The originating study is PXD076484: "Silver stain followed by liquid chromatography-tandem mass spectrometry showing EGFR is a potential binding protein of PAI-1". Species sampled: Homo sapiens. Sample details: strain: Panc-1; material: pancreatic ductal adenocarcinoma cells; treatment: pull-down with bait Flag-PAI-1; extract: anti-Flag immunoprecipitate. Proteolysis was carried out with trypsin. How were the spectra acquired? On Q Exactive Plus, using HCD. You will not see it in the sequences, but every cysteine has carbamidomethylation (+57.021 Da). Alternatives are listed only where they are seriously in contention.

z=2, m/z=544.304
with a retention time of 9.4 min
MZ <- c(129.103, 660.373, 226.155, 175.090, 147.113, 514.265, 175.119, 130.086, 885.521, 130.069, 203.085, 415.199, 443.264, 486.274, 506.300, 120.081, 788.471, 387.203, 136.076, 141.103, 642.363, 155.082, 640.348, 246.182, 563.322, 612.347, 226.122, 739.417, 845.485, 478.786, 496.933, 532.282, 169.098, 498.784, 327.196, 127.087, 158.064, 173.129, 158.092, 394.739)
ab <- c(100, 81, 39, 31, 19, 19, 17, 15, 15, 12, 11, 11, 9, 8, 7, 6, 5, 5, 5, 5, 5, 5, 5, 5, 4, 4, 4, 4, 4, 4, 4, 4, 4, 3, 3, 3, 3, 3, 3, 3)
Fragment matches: int. PG-CO = 127.087 | y1-H2O = 129.103 | y1-NH3 = 130.086 | imm(Y) = 136.076 | int. AP-CO = 141.103 | y1 = 147.113 | int. PG = 155.082 | int. AP = 169.098 | a2 = 175.090 | b2 = 203.085 | int. PK = 226.155 | y2 = 246.182 | y7++ = 394.739 | int. PGPY = 415.199 | y8++ = 443.264 | y9++ = 478.786 | y4 = 506.300 | int. PGPYV = 514.265 | y5 = 563.322 | int. PKPGPY = 640.348 | y6 = 660.373 | y7 = 788.471 | y8 = 885.521
Proposed sequence: MAPKPGPYVK
How sure: very high
Chemical formula: C51H82N12O12S
Backbone bonds with an ion: 8 of 9
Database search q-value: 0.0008
Organism: Homo sapiens
Neutral mass: 1086.593 Da
Peptide ends: one end was not made by the enzyme